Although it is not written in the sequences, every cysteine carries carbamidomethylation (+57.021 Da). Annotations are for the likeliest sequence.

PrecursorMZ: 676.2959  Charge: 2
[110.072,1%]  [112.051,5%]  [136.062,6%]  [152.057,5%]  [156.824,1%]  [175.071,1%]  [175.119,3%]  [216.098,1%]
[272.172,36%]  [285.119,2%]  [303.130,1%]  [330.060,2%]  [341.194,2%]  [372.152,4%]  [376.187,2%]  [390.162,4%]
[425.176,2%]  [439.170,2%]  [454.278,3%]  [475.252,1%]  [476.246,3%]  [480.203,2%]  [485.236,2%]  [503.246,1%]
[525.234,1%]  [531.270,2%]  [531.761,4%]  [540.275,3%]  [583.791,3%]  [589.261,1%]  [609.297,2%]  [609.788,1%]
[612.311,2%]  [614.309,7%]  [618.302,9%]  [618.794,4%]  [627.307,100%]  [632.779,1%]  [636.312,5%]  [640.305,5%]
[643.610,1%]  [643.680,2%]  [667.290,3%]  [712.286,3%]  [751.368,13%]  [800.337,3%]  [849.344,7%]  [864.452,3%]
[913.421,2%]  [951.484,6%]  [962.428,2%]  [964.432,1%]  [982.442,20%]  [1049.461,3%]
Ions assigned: Imm-H = 110.07; b(2) = 175.07; y(1) = 175.12; int. SQ = 216.10; y(2) = 272.17; b(3)-H2O = 285.12; b(3) = 303.13; y(3)-H3PO4 = 341.19; b(4)-H2O = 372.15; y(6)-H3PO4(2+) = 376.19; b(4) = 390.16; y(6)(2+) = 425.18; y(3) = 439.17; y(4)-H3PO4 = 454.28; a(5) = 475.25; y(8)-H3PO4(2+) = 476.25; b(5)-H2O = 485.24; b(5) = 503.25; y(8)(2+) = 525.23; y(9)-H3PO4(2+) = 540.28; y(10)-H3PO4(2+) = 583.79; y(9)(2+) = 589.26; a(6) = 612.31; y(5)-H3PO4 = 614.31; precursor-H3PO4(2+) = 627.31; y(10)(2+) = 632.78; b(6) = 640.31; precursor-H2O(2+) = 667.29; y(5) = 712.29; y(6)-H3PO4 = 751.37; b(7) = 800.34; y(6) = 849.34; y(7)-H3PO4 = 864.45; b(8) = 913.42; y(8)-H3PO4 = 951.48; y(7) = 962.43; b(9)-H3PO4 = 982.44; y(8) = 1049.46
Peptide: SSQSLHCLS[+79.9663]PR - confident
Modifications: phosphorylation on S9
Formula: C51H87N18O21PS
Mass error: +1.6 ppm
Intensity explained: 83%
Taxon: Homo sapiens

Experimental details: Source organism: Homo sapiens. Conditions of this sample: material: brain tissue, entorhinal cortex; clinical group: Alzheimer's disease (Braak stage III-IV); extract: Fe(III)-IMAC phosphopeptide enrichment. Proteins were cut into peptides with trypsin. Precursors were fragmented using HCD; instrument: Q Exactive HF.